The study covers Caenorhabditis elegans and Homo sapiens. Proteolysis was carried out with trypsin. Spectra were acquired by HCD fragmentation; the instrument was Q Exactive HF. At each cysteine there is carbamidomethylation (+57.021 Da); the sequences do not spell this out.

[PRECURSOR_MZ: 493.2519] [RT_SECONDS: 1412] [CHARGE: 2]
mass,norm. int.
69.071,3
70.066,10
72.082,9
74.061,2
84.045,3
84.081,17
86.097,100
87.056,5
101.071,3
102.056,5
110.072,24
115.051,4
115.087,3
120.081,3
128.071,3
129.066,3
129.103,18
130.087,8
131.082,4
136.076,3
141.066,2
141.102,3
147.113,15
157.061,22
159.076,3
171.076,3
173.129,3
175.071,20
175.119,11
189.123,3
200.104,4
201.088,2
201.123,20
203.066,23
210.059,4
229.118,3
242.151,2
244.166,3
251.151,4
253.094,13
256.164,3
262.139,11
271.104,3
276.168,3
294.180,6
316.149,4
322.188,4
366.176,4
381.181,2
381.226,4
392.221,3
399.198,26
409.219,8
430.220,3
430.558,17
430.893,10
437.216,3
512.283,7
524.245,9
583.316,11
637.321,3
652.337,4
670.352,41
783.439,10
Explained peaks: 147.11 (y1), 262.14 (y2), 399.20 (y3), 512.28 (y4), 583.32 (y5), 670.35 (y6), 783.44 (y7), 392.22 (y7 2+), 203.07 (b2), 316.15 (b3), 129.10 (y1-H2O), 130.09 (y1-NH3), 652.34 (y6-H2O), 175.07 (a2), 131.08 (int. SA-CO), 141.07 (int. SA-H2O), 159.08 (int. SA), 173.13 (int. IS-CO), 201.12 (int. IS), 229.12 (int. DI), 251.15 (int. LH), 253.09 (int. HD), 322.19 (int. ALH), 366.18 (int. LHD), 409.22 (int. SALH), 437.22 (int. ALHD), 84.08 (Imm-K-NH3), 86.10 (Imm-L/I), 110.07 (Imm-H)
Sequence: SDISALHDK
Confidence: 0.99
Monoisotopic mass: 984.4876 Da | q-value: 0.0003 | Source protein: Rootletin-like coiled-coil domain-containing protein (lfi-1, A0A5E4LWV7) | Protein's organism: Caenorhabditis elegans | Measured neutral mass: 984.489 Da